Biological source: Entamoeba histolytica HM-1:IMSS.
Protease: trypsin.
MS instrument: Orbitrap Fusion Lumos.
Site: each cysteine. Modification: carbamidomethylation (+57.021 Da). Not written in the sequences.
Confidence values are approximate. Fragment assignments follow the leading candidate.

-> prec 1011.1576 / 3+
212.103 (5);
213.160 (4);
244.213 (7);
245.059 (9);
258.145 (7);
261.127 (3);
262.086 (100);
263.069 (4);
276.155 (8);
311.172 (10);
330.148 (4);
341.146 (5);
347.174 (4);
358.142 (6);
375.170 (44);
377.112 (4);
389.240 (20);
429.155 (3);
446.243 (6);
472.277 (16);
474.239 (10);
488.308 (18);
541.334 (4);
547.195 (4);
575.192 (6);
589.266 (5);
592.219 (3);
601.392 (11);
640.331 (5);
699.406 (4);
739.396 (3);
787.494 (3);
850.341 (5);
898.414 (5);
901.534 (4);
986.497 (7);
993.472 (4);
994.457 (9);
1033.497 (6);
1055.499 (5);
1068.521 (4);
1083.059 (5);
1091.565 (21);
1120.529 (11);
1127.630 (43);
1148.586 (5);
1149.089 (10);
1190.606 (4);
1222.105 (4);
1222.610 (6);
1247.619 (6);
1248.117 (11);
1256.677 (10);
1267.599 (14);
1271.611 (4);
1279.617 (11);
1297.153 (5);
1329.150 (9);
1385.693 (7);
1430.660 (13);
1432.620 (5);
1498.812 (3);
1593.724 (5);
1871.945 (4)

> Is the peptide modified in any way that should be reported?
Yep: oxidation on M2 and oxidation on M6.

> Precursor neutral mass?
A neutral mass of 3030.451 Da follows from (m/z − 1.00728) × 3.

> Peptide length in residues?
Number of residues: 26.

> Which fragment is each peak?
| m/z | ion |
|---|---|
| 276.155 | y2 |
| 389.240 | y3 |
| 488.308 | y4 |
| 601.392 | y5 |
| 787.494 | y7 |
| 901.534 | y8 |
| 1127.630 | y10 |
| 1256.677 | y11 |
| 1498.812 | y13 |
| 986.497 | y17^2 |
| 1091.565 | y19^2 |
| 1148.586 | y20^2 |
| 1222.105 | y21^2 |
| 1279.617 | y22^2 |
| 1329.150 | y23^2 |
| 1385.693 | y24^2 |
| 262.086 | b2 |
| 375.170 | b3 |
| 474.239 | b4 |
| 589.266 | b5 |
| 850.341 | b7 |
| 258.145 | y2-H2O |
| 1083.059 | y19-NH3^2 |
| 1247.619 | y22-CH4SO^2 |
| 1297.153 | y23-CH4SO^2 |
| 245.059 | b2-NH3 |
| 311.172 | b3-CH4SO |
| 358.142 | b3-NH3 |
| 347.174 | a3 |
| 446.243 | a4 |
| 212.103 | internal NP |
| 213.160 | internal LV |
| 261.127 | internal M(+15.99)L |
| 263.069 | internal DM(+15.99) |
| 341.146 | internal PEN |
| 377.112 | internal DM(+15.99)N |
| 640.331 | internal PENSVI |
| 1149.089 | y20^2 13C |
| 1222.610 | y21^2 13C |
| 1248.117 | y22-CH4SO^2 13C |

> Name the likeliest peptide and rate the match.
NM(+15.99)LVDM(+15.99)NPLTNEENKEPENSVIVLEK
Match probability: 99%